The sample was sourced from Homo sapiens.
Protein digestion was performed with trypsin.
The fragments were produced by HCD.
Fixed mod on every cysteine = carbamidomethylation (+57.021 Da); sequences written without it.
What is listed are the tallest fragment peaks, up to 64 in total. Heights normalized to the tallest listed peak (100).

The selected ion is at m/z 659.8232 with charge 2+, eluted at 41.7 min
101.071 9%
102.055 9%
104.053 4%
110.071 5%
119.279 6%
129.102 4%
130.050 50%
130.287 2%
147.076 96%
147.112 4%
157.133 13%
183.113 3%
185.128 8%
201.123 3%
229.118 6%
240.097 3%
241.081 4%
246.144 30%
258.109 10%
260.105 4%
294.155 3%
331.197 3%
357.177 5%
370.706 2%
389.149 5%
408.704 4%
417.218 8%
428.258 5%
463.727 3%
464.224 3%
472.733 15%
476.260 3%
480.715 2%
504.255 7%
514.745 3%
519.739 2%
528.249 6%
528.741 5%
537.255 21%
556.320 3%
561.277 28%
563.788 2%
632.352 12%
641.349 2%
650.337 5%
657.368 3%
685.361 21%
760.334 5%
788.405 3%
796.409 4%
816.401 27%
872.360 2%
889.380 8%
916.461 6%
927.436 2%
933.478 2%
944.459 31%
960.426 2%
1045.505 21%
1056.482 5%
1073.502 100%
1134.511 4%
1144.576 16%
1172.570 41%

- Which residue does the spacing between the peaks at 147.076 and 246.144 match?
  The match is valine (V): gap 99.068, residue mass 99.068.

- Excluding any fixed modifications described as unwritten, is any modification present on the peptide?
  No modification to report.

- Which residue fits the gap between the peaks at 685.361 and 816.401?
  Observed 131.040, residue mass 131.040, matched to methionine (M).

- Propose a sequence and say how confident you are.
  ALSRQEMQEVQ
Estimated confidence: 0.99
Runners-up: none close

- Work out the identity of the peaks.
  - 147.08: y1
- 246.14: y2
- 1134.51: y9
- 185.13: b2
- 428.26: b4
- 556.32: b5
- 685.36: b6
- 816.40: b7
- 408.70: b7^2+
- 944.46: b8
- 472.73: b8^2+
- 1073.50: b9
- 537.26: b9^2+
- 1172.57: b10
- 130.05: y1-17
- 229.12: y2-17
- 357.18: y3-18
- 927.44: b8-17
- 463.73: b8-18^2+
- 464.22: b8-17^2+
- 1056.48: b9-17
- 528.25: b9-18^2+
- 528.74: b9-17^2+
- 157.13: a2
- 657.37: a6
- 788.41: a7
- 916.46: a8
- 1045.51: a9
- 1144.58: a10
- 183.11: internal-LS-18
- 201.12: internal-LS
- 240.10: internal-QE-18
- 258.11: internal-QE
- 260.11: internal-MQ
- 389.15: internal-QEM
- 101.07: imm(Q)
- 102.06: imm(E)
- 104.05: imm(M)

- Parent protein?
  Heterogeneous nuclear ribonucleoproteins A2/B1 (HNRNPA2B1, P22626), residues 187 to 197.

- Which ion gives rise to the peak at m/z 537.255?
  m/z 537.255 is b9^2+: the first 9 residues (ALSRQEMQE), charge 2+.

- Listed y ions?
  y1, y2 and y9.